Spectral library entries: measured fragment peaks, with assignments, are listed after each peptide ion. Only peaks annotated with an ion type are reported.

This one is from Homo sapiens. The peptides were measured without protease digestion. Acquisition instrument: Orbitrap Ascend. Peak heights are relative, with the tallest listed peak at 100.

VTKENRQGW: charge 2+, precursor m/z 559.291
(159.092 : 2) immonium W
(173.129 : 6) a2
(201.124 : 4) b2
(450.720 : 3) y7-NH3++
(458.262 : 3) b4
(660.325 : 14) y5
(789.368 : 41) y6
(917.460 : 85) y7
(1000.494 : 5) y8-H2O
(1018.511 : 56) y8
(1117.582 : 100) precursor
Estimated confidence: high, 98%

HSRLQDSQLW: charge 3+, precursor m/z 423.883
(110.071 : 18) immonium H
(159.092 : 28) immonium W
(205.097 : 17) y1
(225.099 : 4) b2
(302.670 : 3) b5-H2O++
(311.676 : 5) b5++
(360.183 : 6) b6-H2O++
(369.188 : 17) b6++
(381.201 : 3) b3
(533.277 : 7) y4
(622.348 : 3) b5
(737.368 : 15) b6
(806.394 : 27) b7-H2O
(824.405 : 22) b7
(924.462 : 38) a8
(934.450 : 47) b8-H2O
(952.461 : 100) b8
Estimated confidence: high, 99%